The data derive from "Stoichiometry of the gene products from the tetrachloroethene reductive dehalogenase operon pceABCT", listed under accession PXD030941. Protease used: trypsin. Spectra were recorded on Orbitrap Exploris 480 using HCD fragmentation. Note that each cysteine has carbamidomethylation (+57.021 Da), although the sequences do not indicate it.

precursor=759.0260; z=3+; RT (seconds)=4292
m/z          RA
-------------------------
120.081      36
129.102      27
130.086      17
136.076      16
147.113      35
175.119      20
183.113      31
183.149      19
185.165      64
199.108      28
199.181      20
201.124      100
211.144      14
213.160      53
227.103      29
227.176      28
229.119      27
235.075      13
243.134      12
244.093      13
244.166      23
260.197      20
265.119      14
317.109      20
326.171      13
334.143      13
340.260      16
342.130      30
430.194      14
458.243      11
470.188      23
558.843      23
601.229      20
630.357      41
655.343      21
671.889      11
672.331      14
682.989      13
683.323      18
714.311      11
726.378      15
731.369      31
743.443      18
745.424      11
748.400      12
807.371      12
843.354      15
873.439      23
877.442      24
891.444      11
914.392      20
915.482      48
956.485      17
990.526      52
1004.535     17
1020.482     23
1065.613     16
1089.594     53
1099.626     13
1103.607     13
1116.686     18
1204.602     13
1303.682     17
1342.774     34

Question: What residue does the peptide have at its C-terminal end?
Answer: Lysine (K)

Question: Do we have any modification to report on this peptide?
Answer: Affirmative: oxidation on M12.

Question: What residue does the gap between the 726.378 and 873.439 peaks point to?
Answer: They sit 147.061 apart, and that matches phenylalanine (F) (residue mass 147.068).

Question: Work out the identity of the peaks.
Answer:
120.081: imm. F
129.102: y1-H2O
130.086: y1-NH3
147.113: y1
201.124: a2
229.119: b2
260.197: y2
326.171: b3
342.130: internal PED
470.188: internal PEDQ
601.229: internal PEDQM
655.343: y5
682.989: y17+++
683.323: y17+++ isotope
714.311: internal PEDQML
726.378: y6
873.439: y7
956.485: y8-CH4SO
1020.482: y8
1204.602: y10

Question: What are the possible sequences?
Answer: EVPEDQMLEAIM[+15.9949]FAHEEIK
Estimated confidence: firm, 99%